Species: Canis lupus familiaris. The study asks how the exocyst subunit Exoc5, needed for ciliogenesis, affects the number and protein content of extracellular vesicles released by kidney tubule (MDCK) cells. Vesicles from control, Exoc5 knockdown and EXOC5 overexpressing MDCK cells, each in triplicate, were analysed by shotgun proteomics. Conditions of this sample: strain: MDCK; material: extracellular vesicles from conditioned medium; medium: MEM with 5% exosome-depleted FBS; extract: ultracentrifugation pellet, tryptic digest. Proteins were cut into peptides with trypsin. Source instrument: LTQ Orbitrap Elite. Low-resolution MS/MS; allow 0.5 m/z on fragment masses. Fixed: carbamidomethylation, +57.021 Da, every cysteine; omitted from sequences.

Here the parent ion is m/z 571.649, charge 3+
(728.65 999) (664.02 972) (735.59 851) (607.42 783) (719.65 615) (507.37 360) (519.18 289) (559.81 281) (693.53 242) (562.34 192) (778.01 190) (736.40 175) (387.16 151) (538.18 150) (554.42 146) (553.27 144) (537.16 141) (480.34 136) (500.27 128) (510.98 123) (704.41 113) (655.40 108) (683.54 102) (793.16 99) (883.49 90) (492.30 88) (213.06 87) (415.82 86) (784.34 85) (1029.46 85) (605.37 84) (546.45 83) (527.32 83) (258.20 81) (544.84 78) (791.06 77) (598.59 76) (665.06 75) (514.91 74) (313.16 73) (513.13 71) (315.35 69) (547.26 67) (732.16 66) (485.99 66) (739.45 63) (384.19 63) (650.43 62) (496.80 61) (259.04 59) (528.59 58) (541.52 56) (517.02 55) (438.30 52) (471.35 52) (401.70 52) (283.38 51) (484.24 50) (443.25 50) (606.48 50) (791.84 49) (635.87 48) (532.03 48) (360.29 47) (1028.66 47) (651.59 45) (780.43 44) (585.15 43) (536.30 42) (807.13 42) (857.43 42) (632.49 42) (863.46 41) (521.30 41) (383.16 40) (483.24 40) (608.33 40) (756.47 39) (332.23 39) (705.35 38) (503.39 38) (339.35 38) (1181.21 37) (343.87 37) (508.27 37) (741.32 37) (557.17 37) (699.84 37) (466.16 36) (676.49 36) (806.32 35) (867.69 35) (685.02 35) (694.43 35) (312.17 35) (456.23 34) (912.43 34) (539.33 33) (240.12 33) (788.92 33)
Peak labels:
332.23	y3 +NAK
546.45	y5 +TI
693.53	y6 +F
415.82	y7^2 +H
1028.66	y9 +PT
514.91	y9^2
607.42	y11^2 +GK
664.02	y12^2 +L
728.65	y13^2 +E
778.01	y14^2 +V
519.18	y14^3
538.18	y15^3 +G
258.20	b3 +TGV
387.16	b4 +E
500.27	b5 +L
557.17	b6 +G
883.49	b9 +KPT
510.98	b10^2 +H
784.34	b15^2
719.65	y13-H2O^2
240.12	b3-H2O
694.43	y6+i
Assignment: TGVELGKPTHFTINAK (confident)
Mods: none | Molecular formula: C77H125N21O23 | Intensity explained: 46% | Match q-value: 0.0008 | Observed mass: 1711.925 Da | Order not fixed by the main ion series: P8-T9, T12-I13, N14-A15